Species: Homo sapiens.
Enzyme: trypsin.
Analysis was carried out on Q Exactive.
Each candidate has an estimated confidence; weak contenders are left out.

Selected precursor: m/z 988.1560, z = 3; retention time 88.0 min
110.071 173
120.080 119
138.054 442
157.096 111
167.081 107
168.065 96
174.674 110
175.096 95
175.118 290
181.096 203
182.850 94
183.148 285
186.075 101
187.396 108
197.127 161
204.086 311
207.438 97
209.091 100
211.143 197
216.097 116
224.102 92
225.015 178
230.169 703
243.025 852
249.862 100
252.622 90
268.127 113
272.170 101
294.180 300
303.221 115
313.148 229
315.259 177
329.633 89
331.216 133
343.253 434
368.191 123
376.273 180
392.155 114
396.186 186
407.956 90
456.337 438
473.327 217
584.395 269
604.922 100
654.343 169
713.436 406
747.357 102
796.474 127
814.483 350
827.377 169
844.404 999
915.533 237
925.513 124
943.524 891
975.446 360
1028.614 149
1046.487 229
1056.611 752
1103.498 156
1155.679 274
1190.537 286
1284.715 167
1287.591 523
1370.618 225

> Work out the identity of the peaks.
[(175.118, "y1"), (183.148, "int PL-CO"), (211.143, "int PL"), (216.097, "int SGA"), (230.169, "whole tag"), (313.148, "int PSGA"), (315.259, "a1"), (343.253, "b1"), (392.155, "int PLT[Phospho]"), (456.337, "b2"), (584.395, "b3"), (713.436, "b4"), (747.357, "y6"), (796.474, "b5-H2O"), (814.483, "b5"), (827.377, "y7-NH3"), (844.404, "y7"), (915.533, "a6"), (925.513, "b6-H2O"), (943.524, "b6"), (975.446, "y8"), (1028.614, "a7"), (1046.487, "y9"), (1056.611, "b7"), (1103.498, "y10"), (1155.679, "b8"), (1190.537, "y11"), (1284.715, "b9"), (1287.591, "y12"), (1370.618, "y13-H3PO4")]

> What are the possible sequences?
[TMT6plex]-LLQETELVEPLT[Phospho]PSGAMPNQAQMR 0.99

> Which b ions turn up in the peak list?
b1, b2, b3, b4, b5, b6, b7, b8 and b9.

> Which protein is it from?
Receptor tyrosine-protein kinase erbB-2 (ERBB2, P04626), residues 690 to 713.

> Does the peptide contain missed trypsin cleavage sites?
No missed cleavages.